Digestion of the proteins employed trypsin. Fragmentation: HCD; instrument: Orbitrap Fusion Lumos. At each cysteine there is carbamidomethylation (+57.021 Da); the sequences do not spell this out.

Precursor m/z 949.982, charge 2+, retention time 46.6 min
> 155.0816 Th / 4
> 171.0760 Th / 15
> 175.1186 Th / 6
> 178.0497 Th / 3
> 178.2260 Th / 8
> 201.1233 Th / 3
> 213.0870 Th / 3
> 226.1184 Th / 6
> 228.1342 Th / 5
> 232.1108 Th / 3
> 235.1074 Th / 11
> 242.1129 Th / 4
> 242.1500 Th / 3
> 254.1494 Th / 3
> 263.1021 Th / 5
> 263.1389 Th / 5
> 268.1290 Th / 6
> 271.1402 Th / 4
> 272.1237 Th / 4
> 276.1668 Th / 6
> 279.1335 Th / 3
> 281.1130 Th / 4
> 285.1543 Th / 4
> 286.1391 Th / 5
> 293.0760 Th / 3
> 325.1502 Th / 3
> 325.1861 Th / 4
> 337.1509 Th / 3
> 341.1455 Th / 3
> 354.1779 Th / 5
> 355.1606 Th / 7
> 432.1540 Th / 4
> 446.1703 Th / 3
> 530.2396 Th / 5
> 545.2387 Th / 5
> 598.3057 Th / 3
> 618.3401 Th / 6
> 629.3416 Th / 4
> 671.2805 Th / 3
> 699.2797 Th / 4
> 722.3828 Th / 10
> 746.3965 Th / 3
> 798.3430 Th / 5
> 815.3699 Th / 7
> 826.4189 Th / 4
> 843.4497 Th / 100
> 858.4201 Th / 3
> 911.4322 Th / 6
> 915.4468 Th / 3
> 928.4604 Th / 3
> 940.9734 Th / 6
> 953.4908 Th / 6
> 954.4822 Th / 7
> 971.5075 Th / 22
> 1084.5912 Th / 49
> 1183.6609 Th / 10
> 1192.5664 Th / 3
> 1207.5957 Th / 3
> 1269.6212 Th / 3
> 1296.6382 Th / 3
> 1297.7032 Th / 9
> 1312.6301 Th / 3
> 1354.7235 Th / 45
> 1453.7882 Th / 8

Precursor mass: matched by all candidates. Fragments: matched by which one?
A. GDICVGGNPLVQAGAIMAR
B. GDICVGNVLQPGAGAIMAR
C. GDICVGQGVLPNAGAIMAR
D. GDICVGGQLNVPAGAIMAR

Answer B: GDICVGNVLQPGAGAIMAR. b and y ions that find a matching peak: 8 for A, 15 for B, 8 for C and 8 for D.

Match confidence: very strong, 99%
Fragment assignments: y1+ at 175.1186 | y6+ at 618.3401 | y8+ at 746.3965 | y9+ at 843.4497 | y10+ at 971.5075 | y11+ at 1084.5912 | y12+ at 1183.6609 | y13+ at 1297.7032 | y14+ at 1354.7235 | y15+ at 1453.7882 | b3+ at 286.1391 | b4+ at 446.1703 | b5+ at 545.2387 | b8+ at 815.3699 | b9+ at 928.4604 | y9-NH3+ at 826.4189 | y10-NH3+ at 954.4822 | b3-H2O+ at 268.1290 | b7-NH3+ at 699.2797 | b8-NH3+ at 798.3430 | b9-NH3+ at 911.4322 | b12-H2O+ at 1192.5664 | prec-H2O++ at 940.9734 | int(PG) at 155.0816 | int(QP) at 226.1184 | int(LQ) at 242.1500 | int(VGN) at 271.1402 | int(QPGA) at 354.1779